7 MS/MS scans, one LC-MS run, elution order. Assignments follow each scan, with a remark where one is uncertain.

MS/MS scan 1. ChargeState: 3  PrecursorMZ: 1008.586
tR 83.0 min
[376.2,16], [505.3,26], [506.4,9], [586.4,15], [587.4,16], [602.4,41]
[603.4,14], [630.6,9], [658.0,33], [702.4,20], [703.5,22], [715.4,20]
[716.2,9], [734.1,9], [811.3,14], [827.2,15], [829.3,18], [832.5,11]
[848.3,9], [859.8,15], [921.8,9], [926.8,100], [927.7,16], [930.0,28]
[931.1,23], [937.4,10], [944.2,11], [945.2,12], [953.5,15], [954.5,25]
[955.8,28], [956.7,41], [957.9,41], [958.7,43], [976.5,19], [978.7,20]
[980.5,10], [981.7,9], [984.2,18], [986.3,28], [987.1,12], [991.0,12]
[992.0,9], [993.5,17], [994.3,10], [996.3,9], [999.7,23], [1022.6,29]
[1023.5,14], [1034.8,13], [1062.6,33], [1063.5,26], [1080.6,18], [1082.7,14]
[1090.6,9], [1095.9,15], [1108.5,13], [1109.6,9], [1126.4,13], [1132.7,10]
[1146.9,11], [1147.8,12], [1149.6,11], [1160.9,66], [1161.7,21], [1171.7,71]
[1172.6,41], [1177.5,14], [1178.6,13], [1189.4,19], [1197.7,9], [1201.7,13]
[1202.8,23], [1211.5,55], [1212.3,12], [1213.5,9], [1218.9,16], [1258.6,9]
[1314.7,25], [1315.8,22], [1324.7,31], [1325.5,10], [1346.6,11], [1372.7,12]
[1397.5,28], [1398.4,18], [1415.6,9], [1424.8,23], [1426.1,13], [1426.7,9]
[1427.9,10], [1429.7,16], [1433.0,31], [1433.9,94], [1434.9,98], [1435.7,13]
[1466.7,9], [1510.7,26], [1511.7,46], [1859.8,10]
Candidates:
1. [TMT6plex]-K[TMT6plex]LQEVDSLWK[TMT6plex]EFETPEK[TMT6plex] with an M+1 precursor (prob. 99%)
Monoisotopic mass: 3021.7198 Da
Share of listed intensity explained: 32%
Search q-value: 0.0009
What each peak is:
y11++ 926.8
b6+ 1171.7
b13++ 1160.9
b14++ 1211.5
b10++ or b4+ 957.9
y3+ 602.4
b6+ M+1 1172.6
b16++ 1324.7
b11++ 1022.6
y2+ 505.3
y4+ 703.5
y12++ 984.2
y1+ 376.2
b1+ 587.4
y16++ 1218.9
b6++ 586.4
y3+ M+1 603.4
y7+ 1108.5
y5+ 832.5
b7+ 1258.6
y7+ M+1 1109.6
y2+ M+1 506.4
y7-H2O+ 1090.6

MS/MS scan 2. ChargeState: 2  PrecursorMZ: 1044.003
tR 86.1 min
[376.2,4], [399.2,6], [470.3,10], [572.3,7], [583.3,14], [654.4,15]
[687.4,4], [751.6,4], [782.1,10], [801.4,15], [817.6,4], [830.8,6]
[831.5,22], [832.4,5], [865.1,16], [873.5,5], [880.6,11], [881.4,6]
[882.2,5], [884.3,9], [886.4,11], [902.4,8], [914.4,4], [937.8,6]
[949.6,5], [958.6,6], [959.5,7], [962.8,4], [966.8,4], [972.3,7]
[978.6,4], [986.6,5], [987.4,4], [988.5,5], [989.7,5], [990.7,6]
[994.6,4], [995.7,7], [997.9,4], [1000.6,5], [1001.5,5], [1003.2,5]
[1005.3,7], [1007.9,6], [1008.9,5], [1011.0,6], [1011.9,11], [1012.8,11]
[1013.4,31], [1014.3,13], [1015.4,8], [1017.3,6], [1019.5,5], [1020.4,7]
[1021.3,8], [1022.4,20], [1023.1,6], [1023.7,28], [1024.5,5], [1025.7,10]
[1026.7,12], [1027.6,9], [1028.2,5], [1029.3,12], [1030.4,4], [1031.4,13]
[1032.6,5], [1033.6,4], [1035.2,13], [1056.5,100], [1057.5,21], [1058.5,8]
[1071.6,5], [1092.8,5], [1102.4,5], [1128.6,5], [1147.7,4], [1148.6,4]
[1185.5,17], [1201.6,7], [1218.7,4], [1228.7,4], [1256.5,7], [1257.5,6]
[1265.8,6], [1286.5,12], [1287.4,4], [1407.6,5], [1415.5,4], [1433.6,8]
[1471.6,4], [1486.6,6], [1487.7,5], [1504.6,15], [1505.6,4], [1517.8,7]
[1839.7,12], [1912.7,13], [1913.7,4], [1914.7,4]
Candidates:
1. C[Nethylmaleimide]IGAIAM[Oxidation]TEPGAGSDLQGVR (prob. 99%)
Monoisotopic mass: 2085.9823 Da
Share of listed intensity explained: 48%
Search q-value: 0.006
What each peak is:
y11+ 1056.5
b9-H2O+ 1013.4
y8+ 831.5
y11+ M+1 1057.5
y12+ or b11+ 1185.5
b7+ 801.4
b6+ 654.4
y15+ 1504.6
b5+ 583.3
b9-H2O+ M+1 1014.3
b9+ 1031.4
p-H2O++ 1035.2
b19+ 1912.7
y13+ 1286.5
b4+ 470.3
b8-H2O+ or y9-H2O+ 884.3
y9+ or b8+ 902.4
y14+ 1433.6
b12+ 1256.5
y5+ 572.3
y10+ 959.5
y15-H2O+ 1486.6
b3+ 399.2
b12+ M+1 1257.5
y8+ M+1 832.4
y18++ 873.5
b10+ 1128.6
y14-H2O+ 1415.5
y13+ M+1 1287.4
b19+ M+1 1913.7
y15+ M+1 1505.6
y6+ 687.4

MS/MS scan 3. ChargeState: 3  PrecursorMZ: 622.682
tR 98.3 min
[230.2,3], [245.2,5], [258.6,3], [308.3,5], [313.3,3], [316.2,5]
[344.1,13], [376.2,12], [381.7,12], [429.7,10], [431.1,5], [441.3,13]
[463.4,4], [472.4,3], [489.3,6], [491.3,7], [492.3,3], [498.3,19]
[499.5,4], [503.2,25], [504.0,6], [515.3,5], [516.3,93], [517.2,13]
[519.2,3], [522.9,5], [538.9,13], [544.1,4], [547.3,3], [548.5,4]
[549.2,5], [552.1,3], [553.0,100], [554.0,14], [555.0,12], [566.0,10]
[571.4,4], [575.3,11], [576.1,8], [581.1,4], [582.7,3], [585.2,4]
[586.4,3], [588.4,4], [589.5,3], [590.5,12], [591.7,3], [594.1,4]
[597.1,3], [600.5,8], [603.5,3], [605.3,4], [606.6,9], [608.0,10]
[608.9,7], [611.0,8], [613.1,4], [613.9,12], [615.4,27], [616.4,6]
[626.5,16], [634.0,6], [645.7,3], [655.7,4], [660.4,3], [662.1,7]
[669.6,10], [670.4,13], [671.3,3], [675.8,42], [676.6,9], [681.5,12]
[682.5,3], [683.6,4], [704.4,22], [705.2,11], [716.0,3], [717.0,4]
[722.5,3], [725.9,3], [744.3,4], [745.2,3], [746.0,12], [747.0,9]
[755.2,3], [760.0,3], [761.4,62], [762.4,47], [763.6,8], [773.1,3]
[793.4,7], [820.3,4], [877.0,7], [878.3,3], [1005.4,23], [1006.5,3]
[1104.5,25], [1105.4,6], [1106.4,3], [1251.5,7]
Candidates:
1. [TMT6plex]-EDGMVPFVFVGT[Dehydrated]K[TMT6plex] (prob. 90%)
Monoisotopic mass: 1865.0163 Da
Share of listed intensity explained: 58%
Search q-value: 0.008
What each peak is:
b8++ 553.0
y3+ 516.3
b5+ 761.4
y5+ 762.4
b10++ 675.8
y4+ 615.4
a3+ or b7++ 503.2
b8+ 1104.5
b7+ 1005.4
b11++ 704.4
y3-H2O+ 498.3
b9++ 626.5
y2-H2O+ 441.3
y3+ M+1 517.2
y5++ or b5++ 381.7
b12++ 746.0
y1+ 376.2
b6++ 429.7
y5+ M+1 763.6
b9+ 1251.5
b8+ M+1 1105.4
y4+ M+1 616.4
b7+ M+1 1006.5

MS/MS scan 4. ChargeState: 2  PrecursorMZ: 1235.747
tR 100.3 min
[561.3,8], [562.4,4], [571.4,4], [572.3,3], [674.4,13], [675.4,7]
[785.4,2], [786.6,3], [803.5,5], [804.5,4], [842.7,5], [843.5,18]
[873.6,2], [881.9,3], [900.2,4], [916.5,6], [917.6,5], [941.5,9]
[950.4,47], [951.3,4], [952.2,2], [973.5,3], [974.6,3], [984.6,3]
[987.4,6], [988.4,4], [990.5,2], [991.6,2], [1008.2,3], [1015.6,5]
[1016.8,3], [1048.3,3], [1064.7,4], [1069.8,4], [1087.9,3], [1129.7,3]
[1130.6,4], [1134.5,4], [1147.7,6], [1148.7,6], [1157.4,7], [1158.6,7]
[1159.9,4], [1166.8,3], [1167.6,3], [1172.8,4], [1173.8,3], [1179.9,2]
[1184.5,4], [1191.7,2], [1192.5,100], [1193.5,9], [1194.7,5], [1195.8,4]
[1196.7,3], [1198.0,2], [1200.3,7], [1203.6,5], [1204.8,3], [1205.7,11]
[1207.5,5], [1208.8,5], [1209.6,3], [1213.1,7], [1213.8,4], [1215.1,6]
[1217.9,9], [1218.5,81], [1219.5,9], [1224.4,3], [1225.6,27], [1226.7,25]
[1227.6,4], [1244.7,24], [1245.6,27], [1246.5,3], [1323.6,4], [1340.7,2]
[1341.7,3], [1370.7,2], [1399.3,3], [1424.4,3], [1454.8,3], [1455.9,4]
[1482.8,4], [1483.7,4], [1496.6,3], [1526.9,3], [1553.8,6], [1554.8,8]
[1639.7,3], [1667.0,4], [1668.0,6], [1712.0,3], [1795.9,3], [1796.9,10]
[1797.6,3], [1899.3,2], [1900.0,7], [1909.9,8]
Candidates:
1. [TMT6plex]-IIDTSLTRDPLVIELGQK[TMT6plex] with an M+1 precursor (prob. 98%)
Monoisotopic mass: 2468.4620 Da
Share of listed intensity explained: 29%
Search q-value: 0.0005
What each peak is:
y15++ 950.4
y9+ 1225.6
y9+ M+1 1226.7
b9+ 1244.7
y4+ 674.4
y15-H2O++ or y15-NH3++ 941.5
y3+ 561.3
y4+ M+1 675.4
y6+ 916.5
b12+ 1553.8
y7+ 1015.6
y5+ 803.5
y9-NH3+ 1208.8
b3+ 571.4
b13+ 1667.0
y3+ M+1 562.4
b7+ 973.5
b10+ 1341.7
b14+ 1795.9
y7+ M+1 1016.8
b8+ 1129.7
b11+ 1454.8
y10+ 1340.7
y5-H2O+ 785.4

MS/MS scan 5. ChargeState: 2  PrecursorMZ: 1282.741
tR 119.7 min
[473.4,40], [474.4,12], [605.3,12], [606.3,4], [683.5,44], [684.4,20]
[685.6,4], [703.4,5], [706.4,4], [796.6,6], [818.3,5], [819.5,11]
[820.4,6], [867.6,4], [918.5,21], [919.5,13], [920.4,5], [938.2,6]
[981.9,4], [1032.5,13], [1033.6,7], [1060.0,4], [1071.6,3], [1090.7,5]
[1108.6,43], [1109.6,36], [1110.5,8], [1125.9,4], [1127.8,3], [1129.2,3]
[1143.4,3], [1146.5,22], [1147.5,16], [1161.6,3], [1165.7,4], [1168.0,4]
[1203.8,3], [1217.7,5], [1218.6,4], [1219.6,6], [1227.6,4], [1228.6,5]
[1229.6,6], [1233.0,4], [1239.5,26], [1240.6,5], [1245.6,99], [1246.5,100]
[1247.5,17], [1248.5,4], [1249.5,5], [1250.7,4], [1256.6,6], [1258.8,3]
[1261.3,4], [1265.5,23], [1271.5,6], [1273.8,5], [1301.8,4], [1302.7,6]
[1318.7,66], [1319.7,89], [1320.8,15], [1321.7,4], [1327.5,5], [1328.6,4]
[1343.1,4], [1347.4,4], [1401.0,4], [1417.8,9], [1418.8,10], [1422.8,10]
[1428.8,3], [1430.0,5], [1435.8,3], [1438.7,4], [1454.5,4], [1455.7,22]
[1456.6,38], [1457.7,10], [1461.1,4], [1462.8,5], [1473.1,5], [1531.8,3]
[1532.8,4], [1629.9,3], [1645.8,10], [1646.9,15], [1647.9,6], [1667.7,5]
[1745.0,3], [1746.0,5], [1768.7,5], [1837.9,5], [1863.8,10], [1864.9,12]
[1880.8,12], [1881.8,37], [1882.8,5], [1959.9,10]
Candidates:
1. [TMT6plex]-MEDTLVNNVPLPN[Deamidated]TLPLPK[TMT6plex] (prob. 45%)
2. [TMT6plex]-MEDTLVNN[Deamidated]VPLPNTLPLPK[TMT6plex] (prob. 25%)
3. [TMT6plex]-MEDTLVN[Deamidated]NVPLPNTLPLPK[TMT6plex] (prob. 15%)
What each peak is under the best match:
b9+ 1245.6
y10+ 1319.7
y4+ 683.5
y2+ 473.4
b15+ 1881.8
b11+ 1455.7
b8+ 1146.5
b6+ 918.5
y4+ M+1 684.4
b8+ M+1 1147.5
y13+ 1646.9
y10+ M+1 1320.8
b6+ M+1 919.5
b7+ 1032.5
b15-NH3+ 1864.9
y2+ M+1 474.4
b3+ 605.3
b5+ 819.5
y11+ 1418.8
b15-H2O+ 1863.8
b7+ M+1 1033.6
y5+ 796.6
y10-NH3+ 1302.7
y13+ M+1 1647.9
b5+ M+1 820.4
b15+ M+1 1882.8
p-H2O++ 1273.8
y14+ 1746.0
b9-NH3+ 1228.6
b14+ 1768.7
b13+ 1667.7
y10-H2O+ 1301.8
b11-NH3+ 1438.7
y12+ 1532.8
b9-H2O+ 1227.6
b3+ M+1 606.3
y13-NH3+ 1629.9

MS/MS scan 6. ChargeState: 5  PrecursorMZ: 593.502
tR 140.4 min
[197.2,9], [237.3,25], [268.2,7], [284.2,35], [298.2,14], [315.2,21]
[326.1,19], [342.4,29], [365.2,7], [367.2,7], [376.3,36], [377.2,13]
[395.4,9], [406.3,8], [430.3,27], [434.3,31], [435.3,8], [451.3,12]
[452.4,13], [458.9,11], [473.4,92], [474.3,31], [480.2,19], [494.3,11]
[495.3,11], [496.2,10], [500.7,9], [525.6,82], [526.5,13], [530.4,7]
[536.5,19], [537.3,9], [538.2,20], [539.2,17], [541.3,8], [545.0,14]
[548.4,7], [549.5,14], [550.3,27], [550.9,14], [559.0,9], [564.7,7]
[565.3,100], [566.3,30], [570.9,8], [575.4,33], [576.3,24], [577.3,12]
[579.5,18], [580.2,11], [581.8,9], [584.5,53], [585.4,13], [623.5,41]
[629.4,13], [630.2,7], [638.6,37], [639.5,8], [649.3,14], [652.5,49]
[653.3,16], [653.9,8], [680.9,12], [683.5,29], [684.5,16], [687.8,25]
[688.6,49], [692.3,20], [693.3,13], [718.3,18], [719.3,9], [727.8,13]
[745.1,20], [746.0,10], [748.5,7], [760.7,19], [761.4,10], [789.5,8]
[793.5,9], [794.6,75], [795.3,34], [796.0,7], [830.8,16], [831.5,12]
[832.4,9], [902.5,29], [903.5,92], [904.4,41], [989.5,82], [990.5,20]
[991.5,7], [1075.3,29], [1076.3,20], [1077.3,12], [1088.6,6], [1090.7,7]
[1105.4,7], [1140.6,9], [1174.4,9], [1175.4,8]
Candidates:
1. [TMT6plex]-EC[Nethylmaleimide]MC[Nethylmaleimide]EVEGQVPC[Nethylmaleimide]PGLVPLPK[TMT6plex] with an M+2 precursor (prob. 90%)
Monoisotopic mass: 2960.4562 Da
Share of listed intensity explained: 26%
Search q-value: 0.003
What each peak is:
y2+ 473.4
y8++ 525.6
b10++ 794.6
y1+ 376.3
y2+ M+1 474.3
b5+ 1075.3
y4+ 683.5
y4++ 342.4
y2++ 237.3
y10++ 687.8
b5+ M+1 1076.3
b3+ 718.3
y4+ M+1 684.5
y1+ M+1 377.2
b6+ 1174.4
b3+ M+1 719.3
b6+ M+1 1175.4
b15++ 1090.7

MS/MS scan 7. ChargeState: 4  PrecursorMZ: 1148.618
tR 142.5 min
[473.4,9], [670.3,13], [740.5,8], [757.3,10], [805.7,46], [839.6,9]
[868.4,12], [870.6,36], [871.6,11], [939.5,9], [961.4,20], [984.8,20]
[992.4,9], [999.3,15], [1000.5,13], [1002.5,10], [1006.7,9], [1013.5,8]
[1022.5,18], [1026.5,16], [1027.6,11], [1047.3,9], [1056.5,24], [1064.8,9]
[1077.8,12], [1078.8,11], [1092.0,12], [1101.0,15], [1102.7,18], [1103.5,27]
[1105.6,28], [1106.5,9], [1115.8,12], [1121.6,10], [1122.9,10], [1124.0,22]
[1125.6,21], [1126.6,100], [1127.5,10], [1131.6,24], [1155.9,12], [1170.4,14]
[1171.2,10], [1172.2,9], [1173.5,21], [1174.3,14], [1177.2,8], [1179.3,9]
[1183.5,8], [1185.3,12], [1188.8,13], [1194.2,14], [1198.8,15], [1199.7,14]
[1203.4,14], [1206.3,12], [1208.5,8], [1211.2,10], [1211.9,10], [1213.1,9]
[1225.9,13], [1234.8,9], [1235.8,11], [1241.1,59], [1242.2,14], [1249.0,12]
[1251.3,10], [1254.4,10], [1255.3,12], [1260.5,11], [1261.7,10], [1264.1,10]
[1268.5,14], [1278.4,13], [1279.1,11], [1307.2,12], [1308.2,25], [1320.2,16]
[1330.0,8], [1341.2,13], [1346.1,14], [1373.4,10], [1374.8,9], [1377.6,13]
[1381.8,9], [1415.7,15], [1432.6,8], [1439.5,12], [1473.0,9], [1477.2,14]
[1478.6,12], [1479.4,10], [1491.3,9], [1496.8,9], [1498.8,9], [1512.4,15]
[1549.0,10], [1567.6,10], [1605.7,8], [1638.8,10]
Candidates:
1. [TMT6plex]-LLVDSLPPSTK[TMT6plex]PFQEAQSELNQAAADLNQSAGEVVHATR with an M+1 precursor (prob. 95%)
Monoisotopic mass: 4589.4131 Da
Share of listed intensity explained: 24%
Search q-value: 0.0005
What each peak is:
y24++ or y33+++ 1241.1
b11++ 805.7
b6+ 870.6
b20++ 1320.2
y10+ 1026.5
b24++ 1512.4
y12+ 1268.5
b21++ 1377.6
b4+ 670.3
b17++ 1155.9
y8+ 868.4
y10+ M+1 1027.6
b6+ M+1 871.6
b5+ 757.3
y16+ 1638.8
y15+ 1567.6
b8+ 1064.8
y14+ 1496.8
y9+ 939.5
y28++ 1491.3
y13+ 1381.8

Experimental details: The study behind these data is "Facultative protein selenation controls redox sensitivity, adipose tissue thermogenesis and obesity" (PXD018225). The sample material stems from Mus musculus. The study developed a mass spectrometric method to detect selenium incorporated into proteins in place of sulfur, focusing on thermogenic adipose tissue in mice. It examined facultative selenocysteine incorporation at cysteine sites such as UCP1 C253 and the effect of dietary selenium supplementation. Digestion: trypsin. Fragmentation: CID; instrument: LTQ Orbitrap Velos. The fragment scans are low resolution (about ±0.5 m/z).